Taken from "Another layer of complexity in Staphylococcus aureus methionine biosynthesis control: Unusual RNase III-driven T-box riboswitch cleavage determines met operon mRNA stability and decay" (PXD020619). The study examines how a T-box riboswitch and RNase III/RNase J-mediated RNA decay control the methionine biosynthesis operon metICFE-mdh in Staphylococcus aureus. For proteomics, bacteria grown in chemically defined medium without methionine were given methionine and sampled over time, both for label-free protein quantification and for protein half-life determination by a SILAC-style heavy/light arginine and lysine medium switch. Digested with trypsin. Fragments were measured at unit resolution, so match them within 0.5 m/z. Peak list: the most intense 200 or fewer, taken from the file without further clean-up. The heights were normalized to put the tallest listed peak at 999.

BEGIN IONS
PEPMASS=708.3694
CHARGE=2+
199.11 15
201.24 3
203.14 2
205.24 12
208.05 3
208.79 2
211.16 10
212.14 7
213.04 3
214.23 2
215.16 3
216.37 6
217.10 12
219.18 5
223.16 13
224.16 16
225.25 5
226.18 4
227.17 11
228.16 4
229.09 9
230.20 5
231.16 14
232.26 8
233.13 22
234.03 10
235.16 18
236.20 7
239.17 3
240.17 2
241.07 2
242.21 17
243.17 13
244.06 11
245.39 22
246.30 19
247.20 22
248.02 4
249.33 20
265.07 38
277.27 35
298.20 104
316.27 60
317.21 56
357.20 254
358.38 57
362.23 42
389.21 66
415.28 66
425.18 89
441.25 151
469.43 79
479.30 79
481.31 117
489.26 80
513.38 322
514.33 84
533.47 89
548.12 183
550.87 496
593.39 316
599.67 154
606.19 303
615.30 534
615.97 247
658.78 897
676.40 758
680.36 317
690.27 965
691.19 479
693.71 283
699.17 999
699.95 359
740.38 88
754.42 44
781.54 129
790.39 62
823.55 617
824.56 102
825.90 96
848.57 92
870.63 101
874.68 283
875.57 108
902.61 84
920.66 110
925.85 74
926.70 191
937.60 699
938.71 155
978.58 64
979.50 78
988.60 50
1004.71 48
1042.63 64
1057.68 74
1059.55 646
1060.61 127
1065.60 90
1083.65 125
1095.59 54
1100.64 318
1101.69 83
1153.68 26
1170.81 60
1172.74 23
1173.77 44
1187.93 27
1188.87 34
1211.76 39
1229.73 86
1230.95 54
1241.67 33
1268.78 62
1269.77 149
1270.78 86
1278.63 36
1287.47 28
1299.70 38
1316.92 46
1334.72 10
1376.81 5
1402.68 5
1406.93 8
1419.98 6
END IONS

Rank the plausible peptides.
1) VSEYNFYRPLK (confidence 0.99)

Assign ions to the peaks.
298.20 → b3-H2O+
316.27 → b3+
357.20 → y3+
358.38 → y3+ isotope
469.43 → y7++
479.30 → b4+
513.38 → y4+
514.33 → y4+ isotope
550.87 → y8++
593.39 → b5+
615.30 → y9++
658.78 → y10++
676.40 → y5+
699.17 → prec-H2O++
740.38 → b6+
823.55 → y6+
824.56 → y6+ isotope
937.60 → y7+
938.71 → y7+ isotope
1042.63 → b8-NH3+
1059.55 → b8+
1060.61 → b8+ isotope
1083.65 → y8-NH3+
1100.64 → y8+
1101.69 → y8+ isotope
1211.76 → y9-H2O+
1229.73 → y9+
1241.67 → a10+
1269.77 → b10+
1270.78 → b10+ isotope
1299.70 → y10-NH3+